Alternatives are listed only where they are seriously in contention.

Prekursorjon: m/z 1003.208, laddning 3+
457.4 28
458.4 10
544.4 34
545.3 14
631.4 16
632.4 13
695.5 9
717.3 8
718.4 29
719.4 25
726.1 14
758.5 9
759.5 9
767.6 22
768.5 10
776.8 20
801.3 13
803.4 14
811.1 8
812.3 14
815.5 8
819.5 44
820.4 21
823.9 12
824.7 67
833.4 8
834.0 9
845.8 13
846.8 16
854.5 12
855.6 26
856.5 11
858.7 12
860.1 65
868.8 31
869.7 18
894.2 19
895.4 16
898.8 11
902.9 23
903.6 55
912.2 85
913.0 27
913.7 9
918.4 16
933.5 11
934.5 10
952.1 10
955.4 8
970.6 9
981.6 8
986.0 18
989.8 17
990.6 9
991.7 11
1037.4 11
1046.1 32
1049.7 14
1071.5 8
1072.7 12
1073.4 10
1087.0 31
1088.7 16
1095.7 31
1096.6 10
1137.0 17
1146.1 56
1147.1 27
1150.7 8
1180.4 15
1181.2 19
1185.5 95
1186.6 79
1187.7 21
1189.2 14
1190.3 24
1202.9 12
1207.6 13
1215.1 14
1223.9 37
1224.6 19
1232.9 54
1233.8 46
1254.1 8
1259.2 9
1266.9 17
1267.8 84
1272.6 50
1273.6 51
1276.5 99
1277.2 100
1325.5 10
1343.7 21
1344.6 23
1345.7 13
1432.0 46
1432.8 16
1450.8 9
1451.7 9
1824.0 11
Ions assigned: 457.4 [y4+], 544.4 [y5+ +S], 631.4 [y6+ +S], 718.4 [y7+ +S], 819.5 [y8+ +T], 918.4 [y9+ +V], 1088.7 [y11+ +VA], 1185.5 [y12+ +P], 1272.6 [y13+ +S], 1343.7 [y14+ +A], 1450.8 [b13+], 726.1 [b13++], 868.8 [b16++ +TLA], 912.2 [b17++ +S], 1146.1 [b22++], 1189.2 [b23++ +S], 1232.9 [b24++ +S], 1276.5 [b25++ +S], 1824.0 [y19-NH3+], 803.4 [b7-NH3+], 458.4 [y4+ M+1], 1186.6 [y12+ M+1], 1273.6 [y13+ M+1], 1451.7 [b13+ M+1]
ID: TLTDNQFHIPVAITLASPVAVTSSSPNVK (confident)
Mods: none
Formula: C134H219N35O43
Share of listed intensity explained: 37%
Bonds covered: 11 of 28

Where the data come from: This one is from Magallana gigas. Sample details: material: gill mitochondria; extract: phosphoprotein-enriched mitochondrial proteins. The sample was digested using trypsin. MS2 resolution: low (0.5 m/z tolerance).